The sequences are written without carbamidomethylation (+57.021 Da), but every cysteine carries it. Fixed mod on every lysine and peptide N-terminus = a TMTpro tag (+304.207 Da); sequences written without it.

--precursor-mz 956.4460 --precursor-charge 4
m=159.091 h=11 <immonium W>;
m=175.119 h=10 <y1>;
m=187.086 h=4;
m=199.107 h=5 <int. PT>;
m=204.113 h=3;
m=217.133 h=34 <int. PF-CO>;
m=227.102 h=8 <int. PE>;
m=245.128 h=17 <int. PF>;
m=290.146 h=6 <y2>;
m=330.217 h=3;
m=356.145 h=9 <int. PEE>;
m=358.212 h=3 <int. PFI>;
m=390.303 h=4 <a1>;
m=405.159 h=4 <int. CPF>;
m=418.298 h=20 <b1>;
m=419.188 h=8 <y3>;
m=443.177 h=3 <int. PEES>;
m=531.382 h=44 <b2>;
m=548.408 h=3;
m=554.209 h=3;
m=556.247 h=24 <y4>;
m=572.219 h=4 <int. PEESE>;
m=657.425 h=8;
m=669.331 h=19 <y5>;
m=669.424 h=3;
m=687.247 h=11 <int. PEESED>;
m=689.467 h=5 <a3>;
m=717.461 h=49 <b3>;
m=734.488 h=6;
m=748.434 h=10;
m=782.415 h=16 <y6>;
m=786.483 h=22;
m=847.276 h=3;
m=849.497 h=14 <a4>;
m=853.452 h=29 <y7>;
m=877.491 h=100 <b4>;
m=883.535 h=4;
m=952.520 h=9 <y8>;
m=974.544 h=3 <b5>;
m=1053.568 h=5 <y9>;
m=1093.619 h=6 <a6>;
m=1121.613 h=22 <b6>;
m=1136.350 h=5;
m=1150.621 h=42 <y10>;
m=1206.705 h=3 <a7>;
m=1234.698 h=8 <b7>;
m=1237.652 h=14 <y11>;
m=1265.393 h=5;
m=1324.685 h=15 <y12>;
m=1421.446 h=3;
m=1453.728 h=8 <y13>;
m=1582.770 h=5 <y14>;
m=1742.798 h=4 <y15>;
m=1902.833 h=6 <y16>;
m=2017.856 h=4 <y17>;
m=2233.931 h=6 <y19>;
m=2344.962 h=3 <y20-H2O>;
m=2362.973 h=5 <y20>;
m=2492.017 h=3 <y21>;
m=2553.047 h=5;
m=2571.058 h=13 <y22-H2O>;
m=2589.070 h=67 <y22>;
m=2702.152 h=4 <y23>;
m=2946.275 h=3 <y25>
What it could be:
  IIWCPFIPEESEDCCEESSPTVALLHEDR [0.99]
Formula: C159[13C]7H253N39[15N]2O56S3
Mass error: +0.0 ppm
Intensity explained: 89%
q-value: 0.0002
From protein: Enhancer of mRNA-decapping protein 4 (Edc4, Q3ZAV8)
Species: Rattus norvegicus

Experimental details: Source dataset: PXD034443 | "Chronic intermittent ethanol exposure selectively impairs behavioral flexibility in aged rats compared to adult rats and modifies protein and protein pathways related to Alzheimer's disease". Organism: Rattus norvegicus. Recorded for this sample: material: hippocampus; time: young adult (8 weeks old at start); tmt mix: ethanol gavage and water gavage rats; fraction: 24. The digesting enzyme was trypsin. Spectra from Q Exactive HF.